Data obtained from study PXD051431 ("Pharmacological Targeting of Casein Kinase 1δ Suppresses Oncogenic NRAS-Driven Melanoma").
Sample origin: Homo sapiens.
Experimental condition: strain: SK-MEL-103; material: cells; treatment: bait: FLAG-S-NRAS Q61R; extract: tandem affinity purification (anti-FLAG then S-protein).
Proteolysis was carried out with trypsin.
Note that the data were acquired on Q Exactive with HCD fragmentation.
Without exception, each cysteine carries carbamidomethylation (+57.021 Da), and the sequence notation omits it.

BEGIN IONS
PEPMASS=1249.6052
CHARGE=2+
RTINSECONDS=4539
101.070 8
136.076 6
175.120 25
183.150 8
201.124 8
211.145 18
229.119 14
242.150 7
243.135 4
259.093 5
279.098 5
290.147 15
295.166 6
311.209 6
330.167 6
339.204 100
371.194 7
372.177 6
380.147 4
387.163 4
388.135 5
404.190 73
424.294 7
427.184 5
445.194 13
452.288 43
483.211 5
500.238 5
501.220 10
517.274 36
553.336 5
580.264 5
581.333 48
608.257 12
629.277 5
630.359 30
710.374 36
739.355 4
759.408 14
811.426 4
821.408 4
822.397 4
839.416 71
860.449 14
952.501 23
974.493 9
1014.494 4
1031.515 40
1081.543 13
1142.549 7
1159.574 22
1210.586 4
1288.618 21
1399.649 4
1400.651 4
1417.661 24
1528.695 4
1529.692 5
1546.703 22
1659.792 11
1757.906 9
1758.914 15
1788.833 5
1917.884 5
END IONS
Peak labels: 101.070 immonium Q | 175.120 y1 | 183.150 a2 | 211.145 b2 | 242.150 internal-QL | 243.135 internal-LE | 259.093 internal-EE | 290.147 y2 | 311.209 a3 | 339.204 b3 | 371.194 internal-QLE | 372.177 internal-LEE | 387.163 y3-NH3 | 388.135 internal-EEE | 404.190 y3 | 424.294 a4 | 452.288 b4 | 500.238 internal-QLEE | 501.220 internal-LEEE | 517.274 y4 | 553.336 a5 | 581.333 b5 | 630.359 y5 | 710.374 b6 | 759.408 y6 | 811.426 a7 | 821.408 b7-H2O | 822.397 b7-NH3 | 839.416 b7 | 860.449 y7 | 952.501 b8 | 974.493 y8 | 1014.494 y9-NH3 | 1031.515 y9 | 1081.543 b9 | 1142.549 y10-NH3 | 1159.574 y10 | 1210.586 b10 | 1288.618 y11 | 1399.649 y12-H2O | 1400.651 y12-H2O 13C | 1417.661 y12 | 1528.695 y13-H2O | 1529.692 y13-H2O 13C | 1546.703 y13 | 1659.792 y14 | 1788.833 y15 | 1917.884 y16
Likeliest peptide: (+26)-IAQLEEELEEEQGNTELINDR
P(correct): 90%
PTMs: an acetaldehyde adduct on the N-terminus; Calculated monoisotopic mass: 2497.1820 Da; Precursor error: +5.5 ppm; Share of listed intensity explained: 87%; Cleavages seen: 19 of 20; Protein's organism: Homo sapiens